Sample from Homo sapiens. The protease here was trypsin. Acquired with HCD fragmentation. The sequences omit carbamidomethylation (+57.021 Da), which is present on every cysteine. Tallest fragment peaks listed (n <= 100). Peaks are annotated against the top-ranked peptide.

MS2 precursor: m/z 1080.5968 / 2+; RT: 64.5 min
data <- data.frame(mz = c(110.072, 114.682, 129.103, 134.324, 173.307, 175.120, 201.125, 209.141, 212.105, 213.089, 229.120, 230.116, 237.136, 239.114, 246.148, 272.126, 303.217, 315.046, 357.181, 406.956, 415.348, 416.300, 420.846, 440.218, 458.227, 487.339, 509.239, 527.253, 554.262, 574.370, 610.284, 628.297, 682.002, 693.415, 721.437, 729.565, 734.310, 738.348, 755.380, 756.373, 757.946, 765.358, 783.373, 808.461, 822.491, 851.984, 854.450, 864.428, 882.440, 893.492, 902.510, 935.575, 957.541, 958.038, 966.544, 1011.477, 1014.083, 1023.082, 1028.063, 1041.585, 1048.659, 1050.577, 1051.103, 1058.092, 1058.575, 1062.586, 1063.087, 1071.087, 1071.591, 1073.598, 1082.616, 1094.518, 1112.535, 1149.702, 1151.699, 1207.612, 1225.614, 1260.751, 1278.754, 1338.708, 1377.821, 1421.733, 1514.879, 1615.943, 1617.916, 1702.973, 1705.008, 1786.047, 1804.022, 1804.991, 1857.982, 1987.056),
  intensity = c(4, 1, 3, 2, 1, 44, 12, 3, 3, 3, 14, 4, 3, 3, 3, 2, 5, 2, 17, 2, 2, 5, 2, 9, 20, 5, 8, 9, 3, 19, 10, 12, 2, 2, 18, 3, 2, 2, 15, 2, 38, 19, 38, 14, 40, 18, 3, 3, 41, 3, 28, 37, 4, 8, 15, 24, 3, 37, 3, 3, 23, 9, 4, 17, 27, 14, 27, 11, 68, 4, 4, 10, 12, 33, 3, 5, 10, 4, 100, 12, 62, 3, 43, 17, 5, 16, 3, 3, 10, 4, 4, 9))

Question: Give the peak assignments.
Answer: {"175.120": "y1 +R", "303.217": "y2 +K", "416.300": "y3 +L", "487.339": "y4 +A", "574.370": "y5 +S", "721.437": "y6 +F", "822.491": "y7 +T", "935.575": "y8 +L", "1048.659": "y9 +L", "1149.702": "y10 +T", "1278.754": "y11 +E", "1377.821": "y12 +V", "1514.879": "y13 +H", "757.946": "y13²⁺", "1615.943": "y14 +T", "808.461": "y14²⁺", "1702.973": "y15 +S", "851.984": "y15²⁺", "1804.022": "y16 +T", "902.510": "y16²⁺", "966.544": "y17²⁺ +Q", "1023.082": "y18²⁺ +L", "229.120": "b2 +DL", "357.181": "b3 +Q", "458.227": "b4 +T", "783.373": "b7 +STH", "882.440": "b8 +V", "1011.477": "b9 +E", "1112.535": "b10 +T", "1225.614": "b11 +L", "1338.708": "b12 +L", "1857.982": "b17", "1260.751": "y11-H2O", "957.541": "y17-H2O²⁺", "958.038": "y17-NH3²⁺", "1014.083": "y18-H2O²⁺", "440.218": "b4-H2O", "527.253": "b5-H2O", "628.297": "b6-H2O", "765.358": "b7-H2O", "864.428": "b8-H2O", "1094.518": "b10-H2O", "1207.612": "b11-H2O", "1421.733": "b13-H2O", "201.125": "a2", "755.380": "a7", "1071.591": "prec-H2O²⁺", "209.141": "internal HV-CO", "212.105": "internal QT-H2O", "230.116": "internal QT", "237.136": "internal HV", "239.114": "internal TH", "110.072": "immonium H"}

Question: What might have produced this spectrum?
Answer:
1) DLQTSTHVETLLTFSALKR, 99%

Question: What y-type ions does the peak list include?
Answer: y1, y2, y3, y4, y5, y6, y7, y8, y9, y10, y11, y12, y13, y14, y15, y16, y17 and y18.